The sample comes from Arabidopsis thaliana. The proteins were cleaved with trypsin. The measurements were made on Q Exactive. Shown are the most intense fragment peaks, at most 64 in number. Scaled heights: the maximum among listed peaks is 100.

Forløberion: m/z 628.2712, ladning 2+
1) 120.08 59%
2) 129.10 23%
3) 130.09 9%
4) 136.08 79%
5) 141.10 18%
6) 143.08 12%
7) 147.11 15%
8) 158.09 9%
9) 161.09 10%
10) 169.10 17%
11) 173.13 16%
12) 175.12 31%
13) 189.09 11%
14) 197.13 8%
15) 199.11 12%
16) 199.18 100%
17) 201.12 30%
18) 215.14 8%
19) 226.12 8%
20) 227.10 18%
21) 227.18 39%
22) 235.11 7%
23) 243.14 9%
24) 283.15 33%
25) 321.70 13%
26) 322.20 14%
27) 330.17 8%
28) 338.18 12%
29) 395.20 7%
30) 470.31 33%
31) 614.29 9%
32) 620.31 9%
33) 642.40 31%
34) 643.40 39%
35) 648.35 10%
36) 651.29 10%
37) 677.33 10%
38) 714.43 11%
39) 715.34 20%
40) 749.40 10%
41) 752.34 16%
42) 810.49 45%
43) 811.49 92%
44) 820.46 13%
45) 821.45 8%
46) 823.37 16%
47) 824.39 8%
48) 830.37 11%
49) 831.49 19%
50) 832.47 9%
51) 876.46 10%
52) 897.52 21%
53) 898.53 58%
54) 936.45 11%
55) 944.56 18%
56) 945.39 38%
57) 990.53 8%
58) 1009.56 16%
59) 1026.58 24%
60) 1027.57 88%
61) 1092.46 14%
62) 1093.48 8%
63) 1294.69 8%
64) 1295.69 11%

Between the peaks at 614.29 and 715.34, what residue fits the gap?
Spacing 101.05 -> threonine (T), residue mass 101.05.

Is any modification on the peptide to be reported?
No.

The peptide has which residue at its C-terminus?
Arginine, written R.

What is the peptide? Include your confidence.
YFDDTFEYR, 99%

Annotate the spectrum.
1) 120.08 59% immonium F
2) 129.10 23% unknown
3) 130.09 9% unknown
4) 136.08 79% immonium Y
5) 141.10 18% unknown
6) 143.08 12% unknown
7) 147.11 15% unknown
8) 158.09 9% y1-17
9) 161.09 10% unknown
10) 169.10 17% unknown
11) 173.13 16% unknown
12) 175.12 31% y1
13) 189.09 11% unknown
14) 197.13 8% unknown
15) 199.11 12% unknown
16) 199.18 100% unknown
17) 201.12 30% unknown
18) 215.14 8% unknown
19) 226.12 8% unknown
20) 227.10 18% unknown
21) 227.18 39% unknown
22) 235.11 7% unknown
23) 243.14 9% unknown
24) 283.15 33% a2
25) 321.70 13% unknown
26) 322.20 14% unknown
27) 330.17 8% unknown
28) 338.18 12% y2
29) 395.20 7% unknown
30) 470.31 33% unknown
31) 614.29 9% y4
32) 620.31 9% unknown
33) 642.40 31% unknown
34) 643.40 39% unknown
35) 648.35 10% unknown
36) 651.29 10% unknown
37) 677.33 10% unknown
38) 714.43 11% unknown
39) 715.34 20% y5
40) 749.40 10% unknown
41) 752.34 16% unknown
42) 810.49 45% unknown
43) 811.49 92% unknown
44) 820.46 13% unknown
45) 821.45 8% unknown
46) 823.37 16% unknown
47) 824.39 8% unknown
48) 830.37 11% y6
49) 831.49 19% unknown
50) 832.47 9% unknown
51) 876.46 10% unknown
52) 897.52 21% unknown
53) 898.53 58% unknown
54) 936.45 11% unknown
55) 944.56 18% unknown
56) 945.39 38% y7
57) 990.53 8% unknown
58) 1009.56 16% unknown
59) 1026.58 24% unknown
60) 1027.57 88% unknown
61) 1092.46 14% y8
62) 1093.48 8% unknown
63) 1294.69 8% unknown
64) 1295.69 11% unknown

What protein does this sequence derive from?
Cyclin-dependent kinases regulatory subunit 1 (CKS1, O23249), residues 10 to 18 (shared; other genes: 1).